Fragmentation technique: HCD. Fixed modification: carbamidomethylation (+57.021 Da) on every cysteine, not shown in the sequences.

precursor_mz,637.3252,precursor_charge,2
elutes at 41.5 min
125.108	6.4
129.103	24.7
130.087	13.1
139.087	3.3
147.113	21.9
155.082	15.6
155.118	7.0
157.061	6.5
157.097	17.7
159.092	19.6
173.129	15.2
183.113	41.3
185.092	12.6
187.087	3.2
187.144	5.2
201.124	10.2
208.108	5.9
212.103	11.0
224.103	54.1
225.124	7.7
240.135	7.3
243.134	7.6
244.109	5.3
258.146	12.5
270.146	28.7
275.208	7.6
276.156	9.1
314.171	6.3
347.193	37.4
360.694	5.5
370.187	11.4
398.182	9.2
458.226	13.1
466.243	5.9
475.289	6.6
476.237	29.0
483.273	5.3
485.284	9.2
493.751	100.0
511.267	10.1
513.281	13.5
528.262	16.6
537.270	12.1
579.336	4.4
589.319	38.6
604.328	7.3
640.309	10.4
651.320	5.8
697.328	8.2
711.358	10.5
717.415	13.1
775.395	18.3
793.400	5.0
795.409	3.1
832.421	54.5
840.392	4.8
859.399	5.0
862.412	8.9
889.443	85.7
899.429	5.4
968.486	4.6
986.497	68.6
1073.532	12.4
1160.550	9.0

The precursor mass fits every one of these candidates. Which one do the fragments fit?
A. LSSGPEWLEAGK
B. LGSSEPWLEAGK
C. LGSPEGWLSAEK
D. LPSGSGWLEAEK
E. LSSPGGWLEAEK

E; LSSPGGWLEAEK.

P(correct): 0.99
Peaks accounted for: y1 147.113, y2 276.156, y3 347.193, y4 476.237, y5 589.319, y6 775.395, y7 832.421, y8 889.443, y9 986.497, y9++ 493.751, y10 1073.532, y10++ 537.270, y11 1160.550, b2 201.124, y1-H2O 129.103, y1-NH3 130.087, y2-H2O 258.146, y4-H2O 458.226, y9-H2O 968.486, y10-H2O++ 528.262, b2-H2O 183.113, b3-H2O 270.146, a2 173.129, internal-PG 155.082, internal-SP-CO 157.097, internal-SP 185.092, internal-PGG 212.103, internal-LE-H2O 225.124, internal-LE 243.134, internal-GW 244.109, internal-LEA 314.171, internal-PGGW 398.182, internal-PGGWL 511.267, internal-PGGWLE 640.309, immonium W 159.092